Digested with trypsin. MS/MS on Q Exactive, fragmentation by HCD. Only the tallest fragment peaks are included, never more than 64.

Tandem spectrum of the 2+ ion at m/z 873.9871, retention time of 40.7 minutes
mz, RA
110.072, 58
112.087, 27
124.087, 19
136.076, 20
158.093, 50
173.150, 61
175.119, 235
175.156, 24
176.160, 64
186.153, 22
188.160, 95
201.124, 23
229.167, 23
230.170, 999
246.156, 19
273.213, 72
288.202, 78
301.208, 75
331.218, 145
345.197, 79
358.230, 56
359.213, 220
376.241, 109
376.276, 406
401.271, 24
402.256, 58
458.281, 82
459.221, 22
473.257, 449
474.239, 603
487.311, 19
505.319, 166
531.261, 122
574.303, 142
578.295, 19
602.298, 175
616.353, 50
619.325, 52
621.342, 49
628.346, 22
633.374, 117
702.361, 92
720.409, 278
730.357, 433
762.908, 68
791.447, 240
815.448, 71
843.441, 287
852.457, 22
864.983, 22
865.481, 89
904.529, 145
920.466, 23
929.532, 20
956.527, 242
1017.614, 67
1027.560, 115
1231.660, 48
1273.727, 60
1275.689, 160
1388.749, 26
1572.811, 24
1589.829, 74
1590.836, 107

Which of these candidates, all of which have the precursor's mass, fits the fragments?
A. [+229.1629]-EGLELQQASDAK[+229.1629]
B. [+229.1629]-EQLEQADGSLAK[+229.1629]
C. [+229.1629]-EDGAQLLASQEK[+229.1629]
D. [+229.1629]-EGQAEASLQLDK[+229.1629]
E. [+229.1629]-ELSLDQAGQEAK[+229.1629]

Result: C, [+229.1629]-EDGAQLLASQEK[+229.1629]. Matched fragment ions of the b and y series: 5 for A, 4 for B, 17 for C, 3 for D and 4 for E.

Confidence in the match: near certain
Peak identities: 230.170 cleaved tag | 474.239 b2 | 730.357 b5 | 376.276 y1 | 843.441 b6 | 720.409 y4 | 956.527 b7 | 791.447 y5 | 359.213 b1 | 602.298 b4 | 505.319 y2 | 904.529 y6 | 331.218 a1 | 574.303 a4 | 531.261 b3 | 633.374 y3 | 1027.560 b8 | 702.361 a5 | 815.448 a6 | 1017.614 y7 | 1273.727 y10 | 616.353 y3-NH3 | 1388.749 y11 | 864.983 precursor-H2O++ | 487.311 y2-H2O